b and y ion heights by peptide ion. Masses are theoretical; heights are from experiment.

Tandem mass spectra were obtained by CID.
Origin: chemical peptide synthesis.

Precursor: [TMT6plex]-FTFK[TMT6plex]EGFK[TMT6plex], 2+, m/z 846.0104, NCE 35
376.276 ... 61 y1
377.239 ... 41 b1
478.286 ... 14 b2
491.810 ... 4 b4^2
523.344 ... 13 y2
533.837 ... 8 y5^2
556.331 ... 18 b5^2
580.366 ... 100 y3
584.842 ... 7 b6^2
607.371 ... 24 y6^2
625.355 ... 10 b3
657.895 ... 12 y7^2
658.376 ... 64 b7^2
709.408 ... 37 y4
982.613 ... 23 b4
1066.666 ... 20 y5
1111.655 ... 40 b5
1168.677 ... 4 b6
1213.734 ... 10 y6
1314.782 ... 13 y7
1315.745 ... 58 b7

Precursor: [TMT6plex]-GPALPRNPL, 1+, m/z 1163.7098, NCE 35
384.244 ... 3 b2
455.282 ... 38 b3
499.299 ... 1 y4
568.366 ... 100 b4
596.352 ... 23 y5
665.418 ... 3 b5
709.436 ... 8 y6
780.473 ... 3 y7
821.519 ... 50 b6
877.525 ... 14 y8
935.562 ... 96 b7
1032.615 ... 9 b8

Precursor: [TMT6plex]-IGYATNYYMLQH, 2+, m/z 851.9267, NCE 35
284.135 ... 5 y2
343.254 ... 13 b1
397.219 ... 17 y3
400.276 ... 8 b2
484.718 ... 2 y7^2
528.260 ... 24 y4
535.242 ... 6 y8^2
563.339 ... 25 b3
634.376 ... 24 b4
652.292 ... 5 y10^2
680.803 ... 1 y11^2
691.323 ... 24 y5
735.424 ... 20 b5
968.429 ... 6 y7
1012.530 ... 83 b7
1069.477 ... 6 y8
1140.514 ... 6 y9
1175.593 ... 66 b8
1303.578 ... 3 y10
1306.634 ... 65 b9
1360.599 ... 13 y11
1419.718 ... 69 b10
1547.777 ... 100 b11

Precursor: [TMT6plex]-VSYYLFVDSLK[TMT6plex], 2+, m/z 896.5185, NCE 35
329.239 ... 13 b1
376.276 ... 49 y1
416.271 ... 15 b2
489.360 ... 16 y2
576.392 ... 100 y3
579.334 ... 27 b3
607.355 ... 1 y8^2
688.887 ... 3 y9^2
691.419 ... 38 y4
732.403 ... 12 y10^2
742.397 ... 50 b4
790.487 ... 34 y5
855.481 ... 68 b5
937.556 ... 47 y6
1002.550 ... 45 b6
1050.640 ... 33 y7
1101.618 ... 23 b7
1213.703 ... 31 y8
1216.645 ... 81 b8
1303.677 ... 13 b9
1376.766 ... 11 y9
1416.761 ... 6 b10
1463.798 ... 43 y10

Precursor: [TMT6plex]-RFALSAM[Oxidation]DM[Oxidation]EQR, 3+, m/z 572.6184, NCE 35
303.178 ... 83 y2
579.255 ... 33 y4
642.818 ... 33 b9^2
707.339 ... 100 b10^2

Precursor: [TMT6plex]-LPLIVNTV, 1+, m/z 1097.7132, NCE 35
343.254 ... 20 b1
432.245 ... 4 y4
440.307 ... 5 b2
545.329 ... 2 y5
553.391 ... 45 b3
666.475 ... 97 b4
755.466 ... 84 y7
765.544 ... 100 b5
879.586 ... 73 b6
980.634 ... 76 b7

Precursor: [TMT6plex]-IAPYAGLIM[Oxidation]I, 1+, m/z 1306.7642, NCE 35
414.291 ... 9 b2
633.364 ... 3 y6
674.407 ... 14 b4
745.445 ... 21 b5
796.427 ... 1 y7
802.466 ... 18 b6
893.480 ... 29 y8
915.550 ... 55 b7
964.517 ... 22 y9
1028.634 ... 100 b8
1175.670 ... 29 b9

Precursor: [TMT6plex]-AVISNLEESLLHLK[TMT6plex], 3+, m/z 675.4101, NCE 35
301.207 ... 5 b1
313.713 ... 34 y3^2
370.255 ... 13 y4^2
376.276 ... 74 y1
400.276 ... 8 b2
426.797 ... 5 y5^2
470.313 ... 13 y6^2
489.360 ... 84 y2
513.360 ... 13 b3
534.834 ... 16 y7^2
599.356 ... 5 y8^2
600.392 ... 5 b4
626.419 ... 100 y3
655.898 ... 5 y9^2
714.435 ... 21 b5
739.503 ... 34 y4
756.435 ... 5 y11^2
768.435 ... 76 b12^2
812.977 ... 5 y12^2
824.977 ... 58 b13^2
827.519 ... 26 b6
852.587 ... 5 y5
862.511 ... 5 y13^2
939.619 ... 8 y6
956.561 ... 18 b7
1068.661 ... 3 y7
1085.604 ... 8 b8
1172.636 ... 11 b9
1197.704 ... 3 y8
1285.720 ... 11 b10
1398.804 ... 21 b11

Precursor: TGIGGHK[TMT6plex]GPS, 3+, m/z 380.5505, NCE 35
159.076 ... 8 b2
272.160 ... 6 b3
406.235 ... 5 y6^2
434.746 ... 100 y7^2
440.764 ... 1 b7^2
469.274 ... 2 b8^2
491.288 ... 85 y8^2
519.798 ... 42 y9^2

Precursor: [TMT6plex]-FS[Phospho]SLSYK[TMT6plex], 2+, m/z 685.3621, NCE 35
376.276 ... 26 y1
377.239 ... 23 b1
539.339 ... 31 y2
544.237 ... 20 b2
626.371 ... 46 y3
631.269 ... 5 b3
739.455 ... 19 y4
744.353 ... 14 b4
826.487 ... 100 y5
831.385 ... 4 b5
993.486 ... 5 y6
994.448 ... 5 b6